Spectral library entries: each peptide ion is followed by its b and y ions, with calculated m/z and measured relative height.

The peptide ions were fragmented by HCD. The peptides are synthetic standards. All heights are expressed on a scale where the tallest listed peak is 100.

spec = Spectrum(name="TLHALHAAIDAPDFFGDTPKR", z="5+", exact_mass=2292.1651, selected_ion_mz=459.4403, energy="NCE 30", msms=[(175.119, 18, "y1"), (200.637, 2, "y3(2+)"), (215.139, 7, "b2"), (251.161, 7, "y4(2+)"), (303.214, 2, "y2"), (308.674, 2, "y5(2+)"), (337.185, 44, "y6(2+)"), (337.193, 44, "b6(2+)"), (352.198, 10, "b3"), (372.711, 27, "b7(2+)"), (393.865, 18, "y10(3+)"), (400.267, 25, "y3"), (408.230, 44, "b8(2+)"), (410.719, 47, "y7(2+)"), (423.235, 2, "b4"), (464.772, 5, "b9(2+)"), (484.253, 18, "y8(2+)"), (501.314, 23, "y4"), (522.285, 100, "b10(2+)"), (536.319, 3, "b5"), (541.767, 17, "y9(2+)"), (557.804, 21, "b11(2+)"), (590.293, 11, "y10(2+)"), (616.341, 11, "y5"), (663.844, 3, "b13(2+)"), (673.363, 59, "y6"), (744.415, 4, "b7"), (815.452, 12, "b8"), (820.431, 25, "y7"), (928.536, 3, "b9"), (1043.563, 3, "b10")])

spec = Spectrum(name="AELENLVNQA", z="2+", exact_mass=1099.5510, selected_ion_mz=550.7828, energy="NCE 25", msms=[(201.087, 100, "b2"), (218.114, 41, "y2"), (314.171, 26, "b3"), (332.156, 92, "y3"), (431.225, 26, "y4"), (443.214, 22, "b4"), (544.309, 15, "y5"), (557.257, 26, "b5"), (658.352, 12, "y6"), (670.341, 88, "b6"), (769.409, 59, "b7"), (787.394, 6, "y7"), (883.452, 31, "b8"), (900.479, 14, "y8"), (1011.511, 7, "b9")])

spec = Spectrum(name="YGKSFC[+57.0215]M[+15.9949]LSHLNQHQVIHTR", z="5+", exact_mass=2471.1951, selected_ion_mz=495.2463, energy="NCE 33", msms=[(175.119, 24, "y1"), (207.116, 60, "y3(2+)"), (276.167, 33, "y2"), (413.226, 100, "y3"), (436.219, 11, "b4"), (445.751, 32, "y7(2+)"), (461.585, 35, "y11(3+)"), (490.596, 18, "y12(3+)"), (526.310, 98, "y4"), (528.290, 26, "y13(3+)"), (566.802, 26, "y9(2+)"), (577.302, 19, "y14(3+)"), (583.287, 16, "b5"), (616.615, 16, "b15(3+)"), (623.344, 47, "y10(2+)"), (625.378, 74, "y5"), (630.646, 30, "y15(3+)"), (679.668, 20, "y16(3+)"), (687.333, 35, "b17(3+)"), (691.874, 30, "y11(2+)"), (708.679, 32, "y17(3+)"), (735.390, 40, "y12(2+)"), (753.437, 51, "y6"), (791.932, 15, "y13(2+)"), (945.465, 15, "y15(2+)")])

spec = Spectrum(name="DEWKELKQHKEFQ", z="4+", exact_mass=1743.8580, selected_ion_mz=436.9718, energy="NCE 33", msms=[(147.076, 100, "y1"), (230.119, 1, "y5(3+)"), (245.077, 44, "b2"), (294.145, 14, "y2"), (344.674, 5, "y5(2+)"), (353.198, 6, "y8(3+)"), (396.212, 2, "y9(3+)"), (408.704, 2, "y6(2+)"), (431.156, 5, "b3"), (438.910, 7, "y10(3+)"), (441.567, 2, "b10(3+)"), (472.751, 13, "y7(2+)"), (484.581, 5, "b11(3+)"), (500.937, 26, "y11(3+)"), (529.293, 13, "y8(2+)"), (533.604, 10, "b12(3+)"), (543.951, 2, "y12(3+)"), (551.282, 11, "y4"), (593.814, 15, "y9(2+)"), (597.799, 6, "b9(2+)"), (657.862, 16, "y10(2+)"), (726.367, 3, "b11(2+)"), (801.378, 2, "b6"), (816.400, 2, "y6")])

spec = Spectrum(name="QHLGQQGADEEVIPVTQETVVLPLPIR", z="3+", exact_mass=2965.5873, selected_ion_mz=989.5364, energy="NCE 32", msms=[(175.119, 14, "y1"), (379.209, 6, "b3"), (385.256, 18, "y3"), (468.220, 9, "b9(2+)"), (498.340, 4, "y4"), (532.741, 15, "b10(2+)"), (564.289, 9, "b5"), (595.393, 96, "y5"), (597.263, 55, "b11(2+)"), (646.797, 15, "b12(2+)"), (692.347, 10, "b6"), (703.339, 7, "b13(2+)"), (708.477, 57, "y6"), (749.369, 5, "b7"), (781.469, 20, "y14(2+)"), (807.545, 77, "y7"), (820.406, 12, "b8"), (906.614, 29, "y8"), (915.953, 4, "b17(2+)"), (935.433, 8, "b9"), (980.474, 7, "b18(2+)"), (1007.661, 51, "y9"), (1064.476, 7, "b10"), (1136.704, 32, "y10"), (1193.518, 25, "b11"), (1264.762, 19, "y11"), (1292.587, 33, "b12"), (1365.810, 35, "y12"), (1405.671, 53, "b13"), (1464.878, 8, "y13"), (1561.931, 100, "y14"), (1675.015, 6, "y15")])

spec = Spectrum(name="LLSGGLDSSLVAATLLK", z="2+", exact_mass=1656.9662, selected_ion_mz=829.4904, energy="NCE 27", msms=[(147.113, 12, "y1"), (227.175, 61, "b2"), (260.197, 12, "y2"), (314.207, 19, "b3"), (371.229, 4, "b4"), (373.281, 10, "y3"), (428.250, 23, "b5"), (474.329, 23, "y4"), (541.334, 14, "b6"), (545.366, 19, "y5"), (615.869, 5, "y12(2+)"), (616.403, 50, "y6"), (656.361, 15, "b7"), (715.471, 37, "y7"), (716.406, 56, "y15(2+)"), (772.948, 17, "y16(2+)"), (828.555, 32, "y8"), (830.425, 15, "b9"), (915.587, 38, "y9"), (1002.619, 45, "y10"), (1042.578, 8, "b11"), (1117.646, 100, "y11"), (1230.730, 14, "y12"), (1287.752, 31, "y13"), (1344.773, 42, "y14"), (1431.805, 91, "y15")])

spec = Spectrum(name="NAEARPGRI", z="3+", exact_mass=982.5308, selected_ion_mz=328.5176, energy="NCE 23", msms=[(186.087, 8, "b2"), (221.642, 9, "y4(2+)"), (299.693, 7, "y5(2+)"), (335.211, 100, "y6(2+)"), (399.733, 90, "y7(2+)"), (435.251, 72, "y8(2+)"), (442.277, 29, "y4")])

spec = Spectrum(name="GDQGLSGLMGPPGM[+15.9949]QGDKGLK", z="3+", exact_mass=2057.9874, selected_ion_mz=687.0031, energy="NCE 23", msms=[(147.113, 3, "y1"), (173.056, 11, "b2"), (301.114, 11, "b3"), (317.218, 1, "y3"), (358.136, 12, "b4"), (445.313, 3, "y4"), (471.220, 20, "b5"), (523.769, 2, "y10(2+)"), (558.252, 7, "b6"), (572.295, 21, "y11(2+)"), (600.806, 41, "y12(2+)"), (615.273, 1, "b7"), (666.326, 33, "y13(2+)"), (722.868, 10, "y14(2+)"), (728.357, 4, "b8"), (751.379, 48, "y15(2+)"), (794.895, 100, "y16(2+)"), (851.437, 18, "y17(2+)"), (859.398, 4, "b9"), (879.948, 54, "y18(2+)"), (916.419, 2, "b10"), (943.977, 4, "y19(2+)"), (1143.583, 2, "y11"), (1200.604, 2, "y12")])

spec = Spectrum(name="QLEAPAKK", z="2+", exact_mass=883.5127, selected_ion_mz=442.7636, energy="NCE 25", msms=[(147.113, 46, "y1"), (242.150, 32, "b2"), (442.230, 82, "b4"), (443.298, 57, "y4"), (514.335, 18, "y5"), (643.377, 100, "y6")])

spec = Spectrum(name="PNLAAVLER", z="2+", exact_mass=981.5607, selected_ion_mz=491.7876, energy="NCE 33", msms=[(175.119, 16, "y1"), (212.103, 100, "b2"), (294.179, 1, "y5(2+)"), (304.162, 5, "y2"), (325.187, 34, "b3"), (396.224, 8, "b4"), (417.246, 17, "y3"), (467.261, 4, "b5"), (516.314, 27, "y4"), (566.330, 1, "b6"), (587.351, 76, "y5"), (658.388, 92, "y6"), (771.472, 71, "y7"), (885.515, 64, "y8")])

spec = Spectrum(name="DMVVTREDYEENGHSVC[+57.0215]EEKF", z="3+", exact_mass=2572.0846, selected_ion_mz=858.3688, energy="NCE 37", msms=[(166.086, 19, "y1"), (247.075, 100, "b2"), (294.181, 51, "y2"), (346.143, 42, "b3"), (423.224, 6, "y3"), (445.212, 7, "b4"), (712.297, 11, "y5"), (769.825, 7, "b13(2+)"), (831.403, 10, "b7"), (838.354, 24, "b14(2+)"), (881.870, 32, "b15(2+)"), (898.398, 18, "y7"), (946.430, 67, "b8"), (1109.493, 14, "b9"), (1238.536, 15, "b10"), (1367.578, 12, "b11"), (1538.643, 11, "b13")])